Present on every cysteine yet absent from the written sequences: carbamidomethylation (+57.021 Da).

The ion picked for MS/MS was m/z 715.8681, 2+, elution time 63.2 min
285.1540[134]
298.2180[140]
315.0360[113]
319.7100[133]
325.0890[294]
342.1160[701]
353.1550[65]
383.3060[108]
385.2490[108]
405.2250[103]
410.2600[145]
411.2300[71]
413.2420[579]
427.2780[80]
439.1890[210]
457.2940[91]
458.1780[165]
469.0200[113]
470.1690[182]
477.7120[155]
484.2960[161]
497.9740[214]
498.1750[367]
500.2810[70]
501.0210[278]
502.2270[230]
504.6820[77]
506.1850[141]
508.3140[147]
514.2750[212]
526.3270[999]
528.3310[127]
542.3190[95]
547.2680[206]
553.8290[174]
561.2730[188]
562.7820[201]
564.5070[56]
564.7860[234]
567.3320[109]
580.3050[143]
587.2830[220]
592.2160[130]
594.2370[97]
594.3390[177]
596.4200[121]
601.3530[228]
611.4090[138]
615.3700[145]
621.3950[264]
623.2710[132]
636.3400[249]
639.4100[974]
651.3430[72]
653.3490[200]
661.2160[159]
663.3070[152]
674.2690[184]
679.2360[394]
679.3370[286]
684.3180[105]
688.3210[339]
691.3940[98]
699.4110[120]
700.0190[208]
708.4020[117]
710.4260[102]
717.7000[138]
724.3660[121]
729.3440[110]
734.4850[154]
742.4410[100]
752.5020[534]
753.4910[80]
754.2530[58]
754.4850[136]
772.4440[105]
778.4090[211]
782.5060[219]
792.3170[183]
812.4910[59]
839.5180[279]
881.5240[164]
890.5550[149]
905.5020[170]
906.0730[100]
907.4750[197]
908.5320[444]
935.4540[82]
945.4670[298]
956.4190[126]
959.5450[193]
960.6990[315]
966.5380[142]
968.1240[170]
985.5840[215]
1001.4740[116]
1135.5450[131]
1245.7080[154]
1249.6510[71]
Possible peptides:
1. IAIIDILSSYCY | near certain
Molecular formula: C66H103N13O20S; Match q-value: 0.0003; Source protein: RagB/SusD domain protein (Fjoh_0404, A5FMX2); Protein positions: 131-142; Taxon: Flavobacterium johnsoniae; Termini: one end was not made by the enzyme; Order taken from the database: I1-I3, I4-D5, S9-Y10
Annotation:
342.1160: y(2)
592.2160: y(4)
679.2360: y(5)
792.3170: y(6)
298.2180: b(3)
526.3270: b(5)
639.4100: b(6)
752.5020: b(7)
839.5180: b(8)
1249.6510: b(11)
661.2160: y(5)-H2O
508.3140: b(5)-H2O
621.3950: b(6)-H2O
734.4850: b(7)-H2O
908.5320: b(9)-H2O
413.2420: internal AIID

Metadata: The sample analysed here came from Flavobacterium johnsoniae. Digestion of the proteins employed trypsin. Instrument for these spectra: timsTOF Pro.